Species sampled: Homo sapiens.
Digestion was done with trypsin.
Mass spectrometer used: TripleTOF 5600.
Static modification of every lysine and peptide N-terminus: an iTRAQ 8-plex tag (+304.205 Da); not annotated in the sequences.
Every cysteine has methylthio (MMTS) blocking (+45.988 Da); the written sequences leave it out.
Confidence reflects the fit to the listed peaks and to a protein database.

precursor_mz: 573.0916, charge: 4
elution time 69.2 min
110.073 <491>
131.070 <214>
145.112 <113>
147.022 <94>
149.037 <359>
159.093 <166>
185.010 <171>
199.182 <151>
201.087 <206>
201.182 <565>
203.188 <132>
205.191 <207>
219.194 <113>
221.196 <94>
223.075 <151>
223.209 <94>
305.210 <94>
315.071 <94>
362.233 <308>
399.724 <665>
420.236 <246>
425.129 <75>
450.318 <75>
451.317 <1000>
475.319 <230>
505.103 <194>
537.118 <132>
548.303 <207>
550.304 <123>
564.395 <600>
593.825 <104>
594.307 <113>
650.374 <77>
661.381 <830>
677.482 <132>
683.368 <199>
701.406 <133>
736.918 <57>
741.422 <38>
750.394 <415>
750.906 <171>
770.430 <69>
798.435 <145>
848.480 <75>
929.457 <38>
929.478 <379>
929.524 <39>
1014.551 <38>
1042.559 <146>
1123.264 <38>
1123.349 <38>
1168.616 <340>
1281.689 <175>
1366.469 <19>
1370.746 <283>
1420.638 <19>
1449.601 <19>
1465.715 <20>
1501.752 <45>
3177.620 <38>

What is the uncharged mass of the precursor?
Neutral mass: 2288.337 Da; formula: (m/z − 1.00728) × 4.

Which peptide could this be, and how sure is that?
DGALHMIGSLAEILLK (0.99)

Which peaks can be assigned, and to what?
m/z 451.32: y1
m/z 564.40: y2
m/z 677.48: y3
m/z 420.24: b1
m/z 548.30: b3
m/z 661.38: b4
m/z 798.44: b5
m/z 399.72: b5²⁺
m/z 929.48: b6
m/z 1042.56: b7
m/z 550.30: b8²⁺
m/z 593.83: b9²⁺
m/z 1370.75: b11
m/z 750.39: b12²⁺
m/z 1168.62: b9-H2O
m/z 1281.69: b10-H2O
m/z 201.09: internal AE
m/z 110.07: H immonium
m/z 305.21: cleaved tag

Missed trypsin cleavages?
No missed sites.

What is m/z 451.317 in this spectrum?
The peak at m/z 451.317 is y1: the last residue (K), charge 1+.

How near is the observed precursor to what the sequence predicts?
With a calculated m/z of 573.0920, the error comes to -0.6 ppm.